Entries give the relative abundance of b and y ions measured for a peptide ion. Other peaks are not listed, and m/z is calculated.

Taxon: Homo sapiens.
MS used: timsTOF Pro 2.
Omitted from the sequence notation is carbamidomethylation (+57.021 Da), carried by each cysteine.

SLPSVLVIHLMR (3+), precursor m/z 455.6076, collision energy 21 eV
306.159 / 29 "y2"
441.273 / 29 "y7²⁺"
490.807 / 45 "y8²⁺"
534.323 / 23 "y9²⁺"
556.302 / 24 "y4"
582.850 / 100 "y10²⁺"
669.386 / 33 "y5"
768.455 / 13 "y6"
881.539 / 51 "y7"
980.607 / 13 "y8"
1067.639 / 24 "y9"

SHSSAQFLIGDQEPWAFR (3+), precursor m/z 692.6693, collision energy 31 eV
225.098 / 60 "b2"
338.682 / 65 "y5²⁺"
373.167 / 54 "b7²⁺"
393.224 / 48 "y3"
470.199 / 49 "b5"
572.275 / 39 "b11²⁺"
579.304 / 41 "y4"
598.258 / 47 "b6"
609.799 / 75 "y10²⁺"
666.341 / 49 "y11²⁺"
676.357 / 100 "y5"
745.326 / 94 "b7"
805.399 / 50 "y6"
858.410 / 93 "b8"
877.910 / 65 "b16²⁺"
933.458 / 30 "y7"
971.495 / 28 "b9"
1028.516 / 50 "b10"
1048.485 / 24 "y8"
1105.506 / 50 "y9"
1143.543 / 24 "b11"
1218.590 / 36 "y10"

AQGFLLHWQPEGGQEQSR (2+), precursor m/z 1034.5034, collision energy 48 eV
519.252 / 94 "y4"
630.361 / 96 "b6"
761.354 / 69 "y7"
767.420 / 75 "b7"
953.499 / 56 "b8"
987.449 / 64 "y9"
1081.558 / 28 "b9"
1115.508 / 100 "y10"
1301.587 / 58 "y11"
1307.653 / 60 "b11"
1438.646 / 71 "y12"

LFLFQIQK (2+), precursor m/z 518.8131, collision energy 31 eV
261.160 / 100 "b2"
275.171 / 56 "y2"
388.255 / 33 "y3"
516.314 / 62 "y4"
649.371 / 45 "b5"
663.382 / 82 "y5"
762.455 / 33 "b6"
776.466 / 73 "y6"
923.535 / 38 "y7"

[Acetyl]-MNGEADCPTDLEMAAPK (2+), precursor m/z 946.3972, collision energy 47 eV
244.166 / 84 "y2"
288.101 / 49 "b2"
315.203 / 67 "y3"
345.123 / 53 "b3"
386.240 / 48 "y4"
474.165 / 100 "b4"
545.202 / 82 "b5"
646.323 / 41 "y6"
660.229 / 37 "b6"
820.260 / 63 "b7"
874.434 / 36 "y8"
975.482 / 77 "y9"
1072.534 / 13 "y10"
1232.565 / 38 "y11"
1347.592 / 54 "y12"

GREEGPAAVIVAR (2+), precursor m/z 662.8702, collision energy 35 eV
343.172 / 30 "b3"
458.309 / 70 "y4"
529.237 / 72 "b5"
557.377 / 59 "y5"
628.414 / 43 "y6"
699.451 / 57 "y7"
768.363 / 68 "b8"
796.504 / 43 "y8"
853.525 / 29 "y9"
867.432 / 80 "b9"
980.516 / 83 "b10"
982.568 / 100 "y10"
1079.584 / 22 "b11"
1111.611 / 46 "y11"

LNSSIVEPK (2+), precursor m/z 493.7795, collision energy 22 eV
244.166 / 60 "y2"
373.208 / 55 "y3"
472.277 / 72 "y4"
515.282 / 46 "b5"
614.351 / 100 "b6"
759.425 / 41 "y7"
840.446 / 49 "b8"

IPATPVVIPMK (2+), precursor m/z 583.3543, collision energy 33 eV
375.206 / 100 "y3"
488.290 / 33 "y4"
579.350 / 46 "b6"
587.359 / 17 "y5"
678.419 / 42 "b7"
686.427 / 23 "y6"
783.480 / 64 "y7"
791.503 / 26 "b8"
884.527 / 29 "y8"
955.565 / 44 "y9"
1052.617 / 33 "y10"

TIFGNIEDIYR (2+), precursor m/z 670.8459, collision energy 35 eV
215.139 / 100 "b2"
362.207 / 62 "b3"
566.293 / 36 "y4"
695.336 / 55 "y5"
775.398 / 40 "b7"
808.420 / 63 "y6"
922.463 / 33 "y7"
979.484 / 32 "y8"
1126.553 / 49 "y9"

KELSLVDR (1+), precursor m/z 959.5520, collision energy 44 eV
389.214 / 68 "y3"
458.261 / 54 "b4"
502.298 / 100 "y4"
571.345 / 68 "b5"
702.414 / 97 "y6"
831.457 / 46 "y7"

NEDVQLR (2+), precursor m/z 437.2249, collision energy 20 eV
244.093 / 67 "b2"
359.120 / 29 "b3"
416.262 / 100 "y3"
515.330 / 53 "y4"
630.357 / 98 "y5"
759.400 / 35 "y6"

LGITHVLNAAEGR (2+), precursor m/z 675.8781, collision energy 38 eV
361.183 / 37 "y3"
385.245 / 43 "b4"
432.220 / 34 "y4"
503.257 / 46 "y5"
522.303 / 48 "b5"
617.300 / 48 "y6"
621.372 / 18 "b6"
730.384 / 100 "y7"
829.453 / 58 "y8"
966.512 / 44 "y9"
1067.559 / 66 "y10"
1176.637 / 17 "b12"